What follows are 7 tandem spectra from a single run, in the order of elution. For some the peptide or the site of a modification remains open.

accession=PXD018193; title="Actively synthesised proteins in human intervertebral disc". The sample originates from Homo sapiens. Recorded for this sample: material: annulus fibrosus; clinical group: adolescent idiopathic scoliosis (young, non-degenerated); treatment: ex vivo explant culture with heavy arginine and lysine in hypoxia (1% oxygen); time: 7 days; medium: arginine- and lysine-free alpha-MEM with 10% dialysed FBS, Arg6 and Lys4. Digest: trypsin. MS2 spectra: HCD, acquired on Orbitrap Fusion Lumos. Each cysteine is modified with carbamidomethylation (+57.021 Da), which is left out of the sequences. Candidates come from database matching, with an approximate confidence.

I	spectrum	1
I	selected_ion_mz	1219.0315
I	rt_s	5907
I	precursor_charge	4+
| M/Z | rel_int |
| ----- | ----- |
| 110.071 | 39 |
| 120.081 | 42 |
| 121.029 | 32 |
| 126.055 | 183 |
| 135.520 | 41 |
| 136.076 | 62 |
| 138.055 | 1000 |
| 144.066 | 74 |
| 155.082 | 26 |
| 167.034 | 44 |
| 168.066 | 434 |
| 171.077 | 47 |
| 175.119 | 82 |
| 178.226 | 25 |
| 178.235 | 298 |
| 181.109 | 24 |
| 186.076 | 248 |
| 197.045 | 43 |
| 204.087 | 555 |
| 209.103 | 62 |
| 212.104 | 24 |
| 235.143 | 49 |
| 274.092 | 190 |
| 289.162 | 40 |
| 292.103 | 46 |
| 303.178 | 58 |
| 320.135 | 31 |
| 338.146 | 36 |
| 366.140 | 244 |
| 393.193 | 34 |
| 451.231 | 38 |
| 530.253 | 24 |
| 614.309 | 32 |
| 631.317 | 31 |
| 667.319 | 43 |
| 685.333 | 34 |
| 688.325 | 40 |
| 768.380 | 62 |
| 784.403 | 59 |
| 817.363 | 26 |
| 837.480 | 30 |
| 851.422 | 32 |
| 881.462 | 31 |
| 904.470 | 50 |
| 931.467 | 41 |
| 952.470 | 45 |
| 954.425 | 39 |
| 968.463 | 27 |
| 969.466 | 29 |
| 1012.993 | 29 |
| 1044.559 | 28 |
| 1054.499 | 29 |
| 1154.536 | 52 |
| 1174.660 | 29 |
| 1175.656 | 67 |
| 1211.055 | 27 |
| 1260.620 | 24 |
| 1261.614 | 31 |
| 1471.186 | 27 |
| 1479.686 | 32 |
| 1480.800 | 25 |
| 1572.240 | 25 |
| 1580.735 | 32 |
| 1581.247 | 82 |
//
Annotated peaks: no assignments
Possible identities: no peptide assigned

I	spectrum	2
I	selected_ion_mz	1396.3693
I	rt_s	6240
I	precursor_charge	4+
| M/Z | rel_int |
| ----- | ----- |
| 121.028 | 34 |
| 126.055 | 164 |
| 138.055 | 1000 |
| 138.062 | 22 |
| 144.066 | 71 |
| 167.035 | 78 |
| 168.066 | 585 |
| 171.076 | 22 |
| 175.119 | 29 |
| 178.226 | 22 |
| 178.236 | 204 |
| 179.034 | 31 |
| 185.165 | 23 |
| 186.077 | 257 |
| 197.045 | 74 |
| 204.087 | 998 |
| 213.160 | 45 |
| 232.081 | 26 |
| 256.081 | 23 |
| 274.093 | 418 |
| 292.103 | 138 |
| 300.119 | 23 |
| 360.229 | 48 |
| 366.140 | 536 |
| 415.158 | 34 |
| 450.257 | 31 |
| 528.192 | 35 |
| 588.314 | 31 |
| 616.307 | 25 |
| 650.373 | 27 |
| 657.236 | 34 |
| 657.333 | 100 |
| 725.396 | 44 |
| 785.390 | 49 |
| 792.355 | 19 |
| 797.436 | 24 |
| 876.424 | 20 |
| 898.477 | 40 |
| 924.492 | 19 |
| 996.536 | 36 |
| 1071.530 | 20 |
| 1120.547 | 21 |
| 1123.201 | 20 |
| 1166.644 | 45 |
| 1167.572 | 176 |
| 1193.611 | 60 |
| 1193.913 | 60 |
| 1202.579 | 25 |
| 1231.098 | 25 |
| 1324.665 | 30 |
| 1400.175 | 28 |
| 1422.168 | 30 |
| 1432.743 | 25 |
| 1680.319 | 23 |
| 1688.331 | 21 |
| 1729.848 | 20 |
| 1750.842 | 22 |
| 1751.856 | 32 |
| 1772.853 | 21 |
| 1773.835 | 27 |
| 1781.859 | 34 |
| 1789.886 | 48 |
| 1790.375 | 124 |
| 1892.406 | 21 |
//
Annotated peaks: no assignments
Possible identities: no confident match

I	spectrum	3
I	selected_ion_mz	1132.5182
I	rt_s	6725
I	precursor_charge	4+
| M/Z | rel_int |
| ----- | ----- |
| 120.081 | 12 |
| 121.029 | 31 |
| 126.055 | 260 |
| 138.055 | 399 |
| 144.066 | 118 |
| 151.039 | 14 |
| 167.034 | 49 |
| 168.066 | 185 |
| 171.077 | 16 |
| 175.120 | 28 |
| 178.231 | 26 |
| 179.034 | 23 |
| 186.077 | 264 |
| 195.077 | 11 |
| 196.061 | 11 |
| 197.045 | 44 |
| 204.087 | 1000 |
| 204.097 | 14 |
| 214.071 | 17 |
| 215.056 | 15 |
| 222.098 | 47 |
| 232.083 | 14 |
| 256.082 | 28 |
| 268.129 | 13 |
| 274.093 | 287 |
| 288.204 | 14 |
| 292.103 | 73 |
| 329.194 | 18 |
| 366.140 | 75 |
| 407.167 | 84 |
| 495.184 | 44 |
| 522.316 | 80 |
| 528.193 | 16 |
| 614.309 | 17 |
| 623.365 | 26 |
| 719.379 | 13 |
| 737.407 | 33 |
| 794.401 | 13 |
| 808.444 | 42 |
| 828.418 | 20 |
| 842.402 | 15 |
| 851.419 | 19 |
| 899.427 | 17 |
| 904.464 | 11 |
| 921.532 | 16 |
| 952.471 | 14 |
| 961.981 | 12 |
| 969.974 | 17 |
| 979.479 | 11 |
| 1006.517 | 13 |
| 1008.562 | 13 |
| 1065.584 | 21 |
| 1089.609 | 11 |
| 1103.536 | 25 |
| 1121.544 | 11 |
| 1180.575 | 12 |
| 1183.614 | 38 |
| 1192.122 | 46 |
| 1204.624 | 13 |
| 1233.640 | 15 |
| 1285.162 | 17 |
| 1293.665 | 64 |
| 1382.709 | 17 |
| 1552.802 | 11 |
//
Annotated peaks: y1 = 175.120, y2 = 288.204, y4 = 522.316, y5 = 623.365, y6 = 737.407, y7 = 808.444, y8 = 921.532, y9 = 1008.562, y10 = 1065.584, b7 = 719.379, b12 = 1204.624, HexNAc fragment = 138.055, HexNAc fragment = 144.066, HexNAc-2H2O = 168.066, HexNAc-H2O = 186.077, HexNAc = 204.087, HexHexNAc = 366.140, Hex2HexNAc = 528.193, Y0^2 = 1192.122, Y1^2 = 1293.665, immonium F = 120.081
Possible identities:
- LGLSFNSISAVDNGSLANTPHLR carrying about 2143 Da of N-glycan of unsettled composition, taking the precursor as the M+1 isotope peak - 0.90

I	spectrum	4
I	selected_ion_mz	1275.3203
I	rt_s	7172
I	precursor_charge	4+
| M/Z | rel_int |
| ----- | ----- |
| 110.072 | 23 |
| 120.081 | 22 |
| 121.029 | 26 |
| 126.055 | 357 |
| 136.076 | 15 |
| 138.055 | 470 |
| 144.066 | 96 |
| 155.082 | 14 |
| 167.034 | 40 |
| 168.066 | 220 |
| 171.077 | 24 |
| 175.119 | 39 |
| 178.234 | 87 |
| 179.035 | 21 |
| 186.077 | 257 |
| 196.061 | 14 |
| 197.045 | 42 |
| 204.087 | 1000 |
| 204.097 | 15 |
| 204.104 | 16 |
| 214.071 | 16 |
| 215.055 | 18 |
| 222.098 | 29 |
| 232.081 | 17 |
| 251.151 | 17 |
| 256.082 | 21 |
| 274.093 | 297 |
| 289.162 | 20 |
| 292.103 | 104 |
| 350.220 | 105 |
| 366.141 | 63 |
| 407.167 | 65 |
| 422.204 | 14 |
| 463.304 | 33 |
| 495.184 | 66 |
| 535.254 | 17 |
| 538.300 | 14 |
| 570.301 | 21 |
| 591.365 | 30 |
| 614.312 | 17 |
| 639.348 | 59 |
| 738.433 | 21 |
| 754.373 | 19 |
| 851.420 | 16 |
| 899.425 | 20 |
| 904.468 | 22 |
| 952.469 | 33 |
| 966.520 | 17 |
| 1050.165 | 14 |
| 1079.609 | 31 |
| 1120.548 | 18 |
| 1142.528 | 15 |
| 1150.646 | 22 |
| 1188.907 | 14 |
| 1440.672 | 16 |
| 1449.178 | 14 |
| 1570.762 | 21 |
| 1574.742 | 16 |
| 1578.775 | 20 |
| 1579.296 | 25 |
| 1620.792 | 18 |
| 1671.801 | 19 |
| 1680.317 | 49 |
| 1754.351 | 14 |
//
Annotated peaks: y1 = 175.119, y4 = 538.300, y5 = 639.348, y6 = 754.373, b3 = 350.220, b4 = 463.304, b5 = 591.365, b6 = 738.433, b8 = 966.520, b9 = 1079.609, b10 = 1150.646, HexNAc fragment = 138.055, HexNAc fragment = 144.066, HexNAc-2H2O = 168.066, HexNAc-H2O = 186.077, HexNAc = 204.087, HexHexNAc = 366.141, Y1^3 = 1120.548, Y0^2 = 1578.775, Y1^2 = 1680.317, internal-IH = 251.151, immonium H = 110.072, immonium F = 120.081, immonium Y = 136.076
Possible identities:
- VIHLQFNNIASITDDTFCKANDTSYIR with an N-glycan of about 1940 Da, composition not settled, taking the precursor as the M+2 isotope peak - 0.90

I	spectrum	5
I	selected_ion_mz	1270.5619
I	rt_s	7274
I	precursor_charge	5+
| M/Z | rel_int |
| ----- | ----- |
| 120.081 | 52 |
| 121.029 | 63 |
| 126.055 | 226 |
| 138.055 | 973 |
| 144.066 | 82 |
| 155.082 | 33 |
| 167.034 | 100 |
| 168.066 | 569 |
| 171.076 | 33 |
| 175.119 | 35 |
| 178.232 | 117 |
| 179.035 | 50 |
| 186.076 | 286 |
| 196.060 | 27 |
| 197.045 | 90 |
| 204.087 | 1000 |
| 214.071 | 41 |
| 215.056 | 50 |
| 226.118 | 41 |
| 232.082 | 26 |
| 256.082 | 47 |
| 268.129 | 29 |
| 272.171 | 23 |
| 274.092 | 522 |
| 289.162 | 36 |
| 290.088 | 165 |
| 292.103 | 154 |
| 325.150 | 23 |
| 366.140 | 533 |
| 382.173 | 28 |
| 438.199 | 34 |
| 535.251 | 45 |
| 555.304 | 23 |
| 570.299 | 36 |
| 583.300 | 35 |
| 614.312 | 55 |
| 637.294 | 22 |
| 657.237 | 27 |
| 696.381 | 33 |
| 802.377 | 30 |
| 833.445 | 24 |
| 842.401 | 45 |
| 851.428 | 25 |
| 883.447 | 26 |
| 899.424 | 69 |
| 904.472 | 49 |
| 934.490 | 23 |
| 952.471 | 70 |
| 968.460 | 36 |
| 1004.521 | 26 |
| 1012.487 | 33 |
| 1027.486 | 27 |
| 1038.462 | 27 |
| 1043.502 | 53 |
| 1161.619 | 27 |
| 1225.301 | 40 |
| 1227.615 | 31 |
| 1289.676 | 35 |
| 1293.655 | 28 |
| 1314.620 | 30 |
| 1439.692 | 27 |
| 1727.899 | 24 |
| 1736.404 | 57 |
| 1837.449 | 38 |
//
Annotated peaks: no assignments
Possible identities: unassigned

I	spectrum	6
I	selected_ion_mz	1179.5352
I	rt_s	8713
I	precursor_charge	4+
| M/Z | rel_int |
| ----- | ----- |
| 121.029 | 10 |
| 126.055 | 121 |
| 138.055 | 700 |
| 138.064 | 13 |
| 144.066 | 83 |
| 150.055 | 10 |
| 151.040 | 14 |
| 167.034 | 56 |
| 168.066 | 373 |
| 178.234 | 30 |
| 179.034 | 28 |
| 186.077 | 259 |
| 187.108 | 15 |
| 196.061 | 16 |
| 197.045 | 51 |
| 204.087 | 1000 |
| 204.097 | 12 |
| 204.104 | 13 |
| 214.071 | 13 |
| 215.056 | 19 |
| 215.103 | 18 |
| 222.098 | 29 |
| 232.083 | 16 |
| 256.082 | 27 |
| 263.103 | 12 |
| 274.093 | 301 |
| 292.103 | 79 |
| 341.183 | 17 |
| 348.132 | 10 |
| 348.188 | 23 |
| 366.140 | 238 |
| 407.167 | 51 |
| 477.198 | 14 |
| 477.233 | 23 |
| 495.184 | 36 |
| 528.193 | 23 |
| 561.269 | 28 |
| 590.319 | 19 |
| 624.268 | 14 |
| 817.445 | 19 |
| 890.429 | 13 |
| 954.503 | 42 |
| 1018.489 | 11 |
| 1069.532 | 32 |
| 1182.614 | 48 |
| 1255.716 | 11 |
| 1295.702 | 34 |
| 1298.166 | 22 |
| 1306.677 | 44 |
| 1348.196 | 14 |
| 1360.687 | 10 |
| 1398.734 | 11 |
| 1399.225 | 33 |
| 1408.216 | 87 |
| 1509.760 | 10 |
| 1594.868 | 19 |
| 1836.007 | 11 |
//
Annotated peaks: y3 = 348.188, y4 = 477.233, y5 = 590.319, y7 = 817.445, y8 = 954.503, y9 = 1069.532, y10 = 1182.614, y11 = 1295.702, y13 = 1594.868, y15 = 1836.007, b5 = 561.269, b8 = 890.429, b9 = 1018.489, HexNAc fragment = 138.055, HexNAc fragment = 144.066, HexNAc-2H2O = 168.066, HexNAc-H2O = 186.077, HexNAc = 204.087, HexHexNAc = 366.140, Hex2HexNAc = 528.193, Y0^2 = 1306.677, Y1^2 = 1408.216, Y2^2 = 1509.760
Possible identities:
- AFENVTDLQWLILDHNLLENSK, glycosylated (about 2102 Da of glycan, composition uncertain), taking the precursor as the M+1 isotope peak - 0.90

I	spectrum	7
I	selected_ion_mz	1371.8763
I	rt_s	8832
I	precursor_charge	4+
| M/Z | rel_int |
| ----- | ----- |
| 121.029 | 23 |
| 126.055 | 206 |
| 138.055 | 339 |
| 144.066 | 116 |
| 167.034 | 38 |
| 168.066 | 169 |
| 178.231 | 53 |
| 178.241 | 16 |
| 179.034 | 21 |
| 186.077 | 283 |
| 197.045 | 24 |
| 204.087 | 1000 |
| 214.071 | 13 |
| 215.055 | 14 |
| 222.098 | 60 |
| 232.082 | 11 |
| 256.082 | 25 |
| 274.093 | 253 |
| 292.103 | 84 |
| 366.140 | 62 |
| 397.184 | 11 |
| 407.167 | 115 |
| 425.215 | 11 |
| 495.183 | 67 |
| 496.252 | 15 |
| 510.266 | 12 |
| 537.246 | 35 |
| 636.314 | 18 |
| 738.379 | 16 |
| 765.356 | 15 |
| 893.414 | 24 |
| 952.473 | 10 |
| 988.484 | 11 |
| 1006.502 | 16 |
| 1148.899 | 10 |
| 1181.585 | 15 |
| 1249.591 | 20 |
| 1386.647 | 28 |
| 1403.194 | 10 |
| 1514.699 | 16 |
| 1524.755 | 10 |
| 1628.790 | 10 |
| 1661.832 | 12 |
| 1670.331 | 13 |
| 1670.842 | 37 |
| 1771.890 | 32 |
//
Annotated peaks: y5 = 537.246, y6 = 636.314, y7 = 765.356, y8 = 893.414, y9 = 1006.502, y11 = 1249.591, y12 = 1386.647, y13 = 1514.699, y16^2 = 952.473, b4 = 425.215, b5 = 496.252, b7 = 738.379, y9-H2O = 988.484, HexNAc fragment = 138.055, HexNAc fragment = 144.066, HexNAc-2H2O = 168.066, HexNAc-H2O = 186.077, HexNAc = 204.087, HexHexNAc = 366.140, Y1^3 = 1181.585, Y0^2 = 1670.331, Y1^2 = 1771.890, internal-PNNA = 397.184, internal-PNNAL = 510.266, Y0^2+i = 1670.842
Possible identities:
- VPNNALEGLENLTALYLQHNEIQEVGSSMR carrying about 2143 Da of N-glycan of unsettled composition, taking the precursor as the M+2 isotope peak - 0.90